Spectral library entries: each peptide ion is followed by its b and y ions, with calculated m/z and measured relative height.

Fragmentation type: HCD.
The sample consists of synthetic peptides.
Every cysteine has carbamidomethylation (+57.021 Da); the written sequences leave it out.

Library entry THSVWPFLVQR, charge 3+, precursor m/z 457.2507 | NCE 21
(258.169, 13) y4++ / (303.178, 18) y2+ / (306.150, 21) b5++ /
(354.677, 92) b6++ / (380.229, 51) y6++ / (402.246, 62) y3+ /
(425.214, 17) b4+ / (428.211, 10) b7++ / (484.753, 15) b8++ /
(515.330, 100) y4+ / (611.294, 81) b5+ / (662.398, 30) y5+ /
(759.451, 19) y6+ / (855.415, 37) b7+

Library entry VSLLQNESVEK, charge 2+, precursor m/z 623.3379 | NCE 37
(147.113, 32) y1+ / (187.108, 78) b2+ / (276.155, 55) y2+ /
(300.192, 26) b3+ / (375.224, 32) y3+ / (413.276, 5) b4+ /
(417.204, 4) y7++ / (462.256, 83) y4+ / (473.746, 4) y8++ /
(591.298, 39) y5+ / (705.341, 100) y6+ / (833.400, 86) y7+ /
(946.484, 87) y8+ / (1059.568, 18) y9+ / (1146.600, 25) y10+

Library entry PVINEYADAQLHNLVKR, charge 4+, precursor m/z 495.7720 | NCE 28
(175.119, 7) y1+ / (197.128, 8) b2+ / (303.214, 2) y2+ /
(310.213, 7) b3+ / (315.208, 2) y5++ / (360.221, 2) y9+++ /
(383.738, 7) y6++ / (398.563, 5) y10+++ / (402.282, 1) y3+ /
(422.242, 8) y11+++ / (424.255, 9) b4+ / (440.280, 10) y7++ /
(476.597, 4) y12+++ / (504.309, 10) y8++ / (515.366, 2) y4+ /
(539.828, 32) y9++ / (553.298, 64) b5+ / (595.320, 2) y15+++ /
(597.341, 75) y10++ / (628.343, 3) y16+++ / (629.409, 5) y5+ /
(632.860, 100) y11++ / (714.391, 9) y12++ / (716.361, 11) b6+ /
(766.468, 8) y6+ / (778.913, 2) y13++ / (835.934, 2) y14++ /
(879.552, 4) y7+ / (892.476, 1) y15++ / (902.425, 3) b8+

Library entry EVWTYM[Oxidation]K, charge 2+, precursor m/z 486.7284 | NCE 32
(147.113, 16) y1+ / (229.118, 17) b2+ / (294.148, 64) y2+ /
(372.673, 8) y5++ / (415.198, 1) b3+ / (457.212, 66) y3+ /
(516.245, 1) b4+ / (558.259, 100) y4+ / (744.339, 66) y5+ /
(843.407, 2) y6+

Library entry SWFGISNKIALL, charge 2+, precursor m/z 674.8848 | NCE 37
(132.102, 10) y1+ / (245.186, 18) y2+ / (274.119, 100) b2+ /
(421.187, 6) b3+ / (478.208, 18) b4+ / (538.329, 2) y10++ /
(557.402, 3) y5+ / (591.293, 5) b5+ / (671.445, 3) y6+ /
(678.325, 1) b6+ / (758.477, 6) y7+ / (871.561, 1) y8+ /
(920.462, 4) b8+ / (928.583, 3) y9+ / (1033.547, 8) b9+ /
(1075.651, 2) y10+ / (1104.584, 8) b10+

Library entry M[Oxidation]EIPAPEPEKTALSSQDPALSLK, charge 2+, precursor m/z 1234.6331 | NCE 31
(147.113, 6) y1+ / (277.085, 32) b2+ / (347.229, 19) y3+ /
(390.169, 60) b3+ / (460.313, 10) y4+ / (558.259, 7) b5+ /
(628.403, 100) y6+ / (842.959, 18) y16++ / (956.007, 45) y18++ /
(1040.052, 93) y20++ / (1045.552, 9) y10+ / (1096.594, 20) y21++ /
(1229.674, 8) y12+ / (1330.721, 12) y13+ / (1684.912, 23) y16+ /
(1840.863, 11) b17+ / (1911.007, 7) y18+

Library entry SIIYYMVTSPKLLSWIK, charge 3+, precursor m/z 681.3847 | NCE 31
(147.113, 42) y1+ / (201.123, 100) b2+ / (260.197, 17) y2+ /
(314.207, 25) b3+ / (446.276, 7) y3+ / (533.308, 7) y4+ /
(536.332, 8) y9++ / (586.856, 11) y10++ / (636.390, 20) y11++ /
(646.392, 6) y5+ / (701.910, 38) y12++ / (783.442, 70) y13++ /
(864.973, 75) y14++ / (921.515, 48) y15++ / (984.624, 32) y8+ /
(1071.656, 30) y9+ / (1172.704, 53) y10+ / (1271.772, 18) y11+ /
(1402.813, 12) y12+

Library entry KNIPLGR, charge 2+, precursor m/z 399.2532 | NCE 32
(175.119, 20) y1+ / (221.642, 2) y4++ / (243.145, 8) b2+ /
(345.224, 3) y3+ / (356.229, 3) b3+ / (442.277, 100) y4+ /
(555.361, 34) y5+ / (669.404, 59) y6+